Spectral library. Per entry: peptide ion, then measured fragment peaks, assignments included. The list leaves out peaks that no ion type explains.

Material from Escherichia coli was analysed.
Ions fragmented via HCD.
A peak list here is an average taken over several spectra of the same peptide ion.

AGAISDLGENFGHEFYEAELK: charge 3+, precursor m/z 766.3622
#1 120.081 <8> imm(F)
#2 129.066 <44> b2
#3 129.102 <26> y1-H2O
#4 130.087 <20> y1-NH3
#5 136.076 <12> imm(Y)
#6 147.113 <31> y1
#7 157.134 <35> int. AI-CO
#8 185.129 <6> int. AI
#9 187.072 <7> int. GE
#10 200.103 <100> b3
#11 201.124 <13> int. IS
#12 242.150 <6> int. GAI
#13 242.186 <7> y2-H2O
#14 243.134 <7> int. EL
#15 260.197 <51> y2
#16 285.192 <44> a4
#17 301.114 <9> int. GEN
#18 313.186 <11> b4
#19 371.229 <11> y3-H2O
#20 389.239 <8> y3
#21 460.276 <21> y4
#22 515.247 <6> b6
#23 583.283 <7> y9 2+
#24 589.321 <11> y5
#25 742.348 <13> y12 2+
#26 752.380 <14> y6
#27 806.866 <7> y13 2+
#28 835.380 <29> y14 2+
#29 883.413 <6> y15-NH3 2+
#30 891.921 <22> y15 2+
#31 899.451 <18> y7
#32 949.437 <9> y16 2+
#33 984.440 <12> y17-NH3 2+
#34 992.950 <40> y17 2+
#35 1028.495 <15> y8
#36 1049.493 <6> y18 2+
#37 1165.548 <13> y9
#38 1222.575 <28> y10
#39 1369.635 <10> y11
#40 1483.678 <7> y12
#41 1484.676 <7> y12 13C
Reliability: confident

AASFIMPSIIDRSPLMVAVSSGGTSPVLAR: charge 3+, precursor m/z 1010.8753
#1 211.145 <6> int. PL
#2 212.104 <11> b3-H2O
#3 230.115 <11> b3
#4 235.109 <6> int. SF
#5 246.158 <6> y2
#6 261.161 <5> int. FI
#7 348.194 <9> int. SFI
#8 349.191 <9> a4
#9 359.174 <22> b4-H2O
#10 377.185 <19> b4
#11 401.222 <8> int. MVAV
#12 419.232 <9> int. ASFI
#13 462.277 <15> a5
#14 472.259 <10> b5-H2O
#15 490.274 <25> b5
#16 555.367 <17> y5
#17 593.316 <6> a6
#18 603.299 <12> b6-H2O
#19 621.312 <15> b6
#20 642.398 <18> y6
#21 743.445 <11> y7
#22 800.466 <36> y8
#23 857.489 <66> y9
#24 943.025 <12> y19 2+
#25 944.522 <54> y10
#26 1031.554 <96> b10
#27 1057.079 <7> y21 2+
#28 1130.624 <39> y12
#29 1183.644 <7> y13-H2O
#30 1196.666 <12> y24-H2O 2+
#31 1201.661 <49> y13
#32 1205.676 <100> y24 2+
#33 1262.684 <8> y25-NH3 2+
#34 1271.191 <39> y25 2+
#35 1300.729 <11> y14
#36 1327.744 <20> y26 2+
#37 1389.715 <9> b13
#38 1599.861 <6> b15
Reliability: confident

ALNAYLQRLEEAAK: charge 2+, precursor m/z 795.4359
#1 129.103 <88> y1-H2O
#2 130.087 <56> y1-NH3
#3 136.076 <36> imm(Y)
#4 147.113 <100> y1
#5 157.134 <63> a2
#6 158.093 <13> int. NA-CO
#7 185.129 <42> b2
#8 186.088 <16> int. NA
#9 200.140 <32> y2-H2O
#10 201.124 <16> y2-NH3
#11 215.140 <32> int. LE-CO
#12 218.151 <64> y2
#13 228.135 <19> int. LN
#14 243.134 <17> int. LE
#15 289.188 <47> y3
#16 299.172 <64> b3
#17 370.209 <40> b4
#18 418.230 <29> y4
#19 533.273 <16> b5
#20 646.356 <20> b6
#21 651.348 <17> b11 2+
#22 703.378 <51> y12 2+
#23 759.919 <15> y13 2+
#24 786.435 <14> precursor-H2O 2+
#25 786.929 <26> precursor-NH3 2+
#26 816.459 <21> y7
#27 930.519 <16> b8
#28 944.518 <30> y8
#29 1057.603 <49> y9
#30 1172.644 <33> b10
#31 1220.665 <49> y10
#32 1273.695 <18> y11-H2O
#33 1291.706 <26> y11
#34 1301.687 <50> b11
#35 1372.725 <38> b12
#36 1405.749 <27> y12
#37 1415.773 <20> a13
#38 1443.764 <48> b13
Reliability: confident